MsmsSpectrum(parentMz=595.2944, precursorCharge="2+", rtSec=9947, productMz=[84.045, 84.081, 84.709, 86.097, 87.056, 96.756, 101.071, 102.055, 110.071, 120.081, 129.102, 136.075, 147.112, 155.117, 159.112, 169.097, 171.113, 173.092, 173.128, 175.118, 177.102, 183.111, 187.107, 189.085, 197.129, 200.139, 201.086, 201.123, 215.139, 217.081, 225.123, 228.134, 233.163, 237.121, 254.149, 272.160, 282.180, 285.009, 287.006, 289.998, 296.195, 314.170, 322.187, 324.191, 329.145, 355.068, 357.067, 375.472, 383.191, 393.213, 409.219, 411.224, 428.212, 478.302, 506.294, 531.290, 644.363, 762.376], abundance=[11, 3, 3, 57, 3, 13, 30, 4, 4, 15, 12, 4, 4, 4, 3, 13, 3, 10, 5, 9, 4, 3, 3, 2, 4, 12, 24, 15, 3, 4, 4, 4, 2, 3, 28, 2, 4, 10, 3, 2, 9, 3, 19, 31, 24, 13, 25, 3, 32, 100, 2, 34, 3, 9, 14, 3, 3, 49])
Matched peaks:
175.118	y1 +R
322.187	y2 +F
762.376	y6
201.086	b2 +AE
329.145	b3 +Q
428.212	b4 +V
173.092	a2
84.045	imm E-H2O
86.097	imm L/I
101.071	imm Q
102.055	imm E
120.081	imm F
Top hit: AEQVPLDDFR [0.95]
Mods: none
Formula: C52H80N14O18
Monoisotopic mass: 1188.5775 Da
Mass error: -2.7 ppm
Matched intensity: 35%
Bonds covered: 5 of 9
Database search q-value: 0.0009
Observed mass: 1188.574 Da

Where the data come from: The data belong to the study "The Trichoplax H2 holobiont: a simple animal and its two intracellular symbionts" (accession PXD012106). Organism of origin: Trichoplax sp. H2. Sample details: material: whole animals. The digest was prepared with trypsin. The spectra come from Q Exactive, and fragmentation was by HCD.